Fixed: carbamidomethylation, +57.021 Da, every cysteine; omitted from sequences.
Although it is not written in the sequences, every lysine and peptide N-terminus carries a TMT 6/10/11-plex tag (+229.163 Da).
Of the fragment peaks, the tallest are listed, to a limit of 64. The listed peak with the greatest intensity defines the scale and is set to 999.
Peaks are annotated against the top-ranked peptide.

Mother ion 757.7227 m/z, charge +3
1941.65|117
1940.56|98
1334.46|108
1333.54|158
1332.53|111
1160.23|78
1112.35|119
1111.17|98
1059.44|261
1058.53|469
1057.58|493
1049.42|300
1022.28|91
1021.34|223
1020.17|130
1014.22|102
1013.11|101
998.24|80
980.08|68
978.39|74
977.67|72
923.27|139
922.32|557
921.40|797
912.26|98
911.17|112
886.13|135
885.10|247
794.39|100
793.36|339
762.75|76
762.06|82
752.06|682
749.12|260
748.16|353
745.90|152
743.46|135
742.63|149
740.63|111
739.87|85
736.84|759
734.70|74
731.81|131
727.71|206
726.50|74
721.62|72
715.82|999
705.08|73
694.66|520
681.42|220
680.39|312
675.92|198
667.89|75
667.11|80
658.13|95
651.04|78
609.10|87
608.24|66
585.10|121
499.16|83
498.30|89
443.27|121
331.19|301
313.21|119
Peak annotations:
331.19: y2
675.92: y10^2
739.87: y11^2
978.39: y15^2
680.39: b4
793.36: b5
1049.42: b15^2
313.21: y2-H2O
1021.34: y7-NH3
1333.54: y10-NH3
608.24: b9-H2O^2
921.40: b6 or y14^2
1332.53: b10 or y10-H2O
752.06: precursor-H2O^3
794.39: b5 isotope
1022.28: y7-NH3 isotope
1334.46: y10-NH3 isotope
Shortlist: {"SISYIQPNTVCFWDRR": "fairly confident, 90%"}
Modifications: only the fixed ones
Theoretical neutral mass: 2270.1469 Da
Explained intensity: 31%
Bond coverage: 6 of 15
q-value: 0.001
Protein's organism: Mus musculus
Measured neutral mass: 2270.146 Da
Order not shown by the fragments: I2-Y4, P7-D14

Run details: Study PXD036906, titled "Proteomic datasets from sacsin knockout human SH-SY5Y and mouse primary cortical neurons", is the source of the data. The sample under study is from Mus musculus. The protease used was trypsin. Ion dissociation was performed by CID. Expect fragment mass errors of up to 0.5 m/z.